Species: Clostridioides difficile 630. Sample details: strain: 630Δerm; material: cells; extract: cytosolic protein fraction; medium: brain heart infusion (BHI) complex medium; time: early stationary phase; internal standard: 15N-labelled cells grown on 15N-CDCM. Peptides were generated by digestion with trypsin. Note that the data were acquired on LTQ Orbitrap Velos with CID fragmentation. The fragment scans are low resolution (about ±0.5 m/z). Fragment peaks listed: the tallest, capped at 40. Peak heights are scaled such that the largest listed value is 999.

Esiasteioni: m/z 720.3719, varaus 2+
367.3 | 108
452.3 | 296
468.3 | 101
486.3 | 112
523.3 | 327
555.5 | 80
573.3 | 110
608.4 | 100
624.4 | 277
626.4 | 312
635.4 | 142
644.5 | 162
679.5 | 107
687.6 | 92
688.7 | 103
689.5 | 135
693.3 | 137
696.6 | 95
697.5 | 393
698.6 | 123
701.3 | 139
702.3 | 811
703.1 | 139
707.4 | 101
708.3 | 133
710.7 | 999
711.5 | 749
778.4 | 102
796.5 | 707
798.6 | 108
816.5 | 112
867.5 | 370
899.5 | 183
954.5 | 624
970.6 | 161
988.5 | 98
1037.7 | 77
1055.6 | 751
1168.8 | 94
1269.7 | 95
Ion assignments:
452.3,y3 +SW(diox)K
523.3,y4 +A
624.4,y5 +T
796.5,y7 +AT
867.5,y8 +A
954.5,y9 +S
1055.6,y10 +T
1168.8,y11 +I
1269.7,y12 +T
635.4,y12^2
486.3,b5
573.3,b6 +S
644.5,b7 +A
816.5,b9 +AT
988.5,b11 +TA
707.4,y6-18
708.3,y6-17
778.4,y7-18
1037.7,y10-18
367.3,b4-18
468.3,b5-18
555.5,b6-18
697.5,b8-18
798.6,b9-18
899.5,b10-18
970.6,b11-18
626.4,b7-18 or y12-18^2
698.6,b8-18 isotope
ID: GITITSAATTASW(diox)K - strong
Mods: dioxidation on W13
Molecular formula: C62H102N16O23
Theoretical neutral mass: 1438.7304 Da
Explained intensity: 63%
Bonds covered: 9 of 13
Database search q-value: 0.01
Species: Clostridioides difficile
Observed mass: 1438.729 Da